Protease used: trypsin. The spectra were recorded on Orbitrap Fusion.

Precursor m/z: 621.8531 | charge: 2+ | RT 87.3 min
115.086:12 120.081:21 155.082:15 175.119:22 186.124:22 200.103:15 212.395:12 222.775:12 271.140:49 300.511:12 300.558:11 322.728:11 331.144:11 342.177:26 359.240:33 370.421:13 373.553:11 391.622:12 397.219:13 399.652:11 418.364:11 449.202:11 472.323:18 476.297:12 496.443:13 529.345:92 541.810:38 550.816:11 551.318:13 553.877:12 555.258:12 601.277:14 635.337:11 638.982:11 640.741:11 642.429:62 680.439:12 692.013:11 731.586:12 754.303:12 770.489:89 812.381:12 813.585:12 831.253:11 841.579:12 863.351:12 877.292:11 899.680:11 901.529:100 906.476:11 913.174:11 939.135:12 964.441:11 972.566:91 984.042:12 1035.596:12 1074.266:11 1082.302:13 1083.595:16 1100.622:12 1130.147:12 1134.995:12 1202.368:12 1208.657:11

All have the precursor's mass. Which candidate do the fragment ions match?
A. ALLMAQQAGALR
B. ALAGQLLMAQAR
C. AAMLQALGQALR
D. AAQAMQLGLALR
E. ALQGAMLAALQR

Answer D: AAQAMQLGLALR. Matched b and y ions by option: 2 for A, 1 for B, 4 for C, 13 for D and 1 for E.

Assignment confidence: confident
Ions assigned: 115.086 a2+; 175.119 y1+; 200.103 internal AQ; 271.140 b3+; 331.144 internal QAM; 342.177 b4+; 359.240 y3+; 472.323 y4+; 529.345 y5+; 550.816 y10++; 551.318 y10++ iso1; 601.277 b6+; 642.429 y6+; 770.489 y7+; 901.529 y8+; 972.566 y9+; 1083.595 y10-NH3+; 1100.622 y10+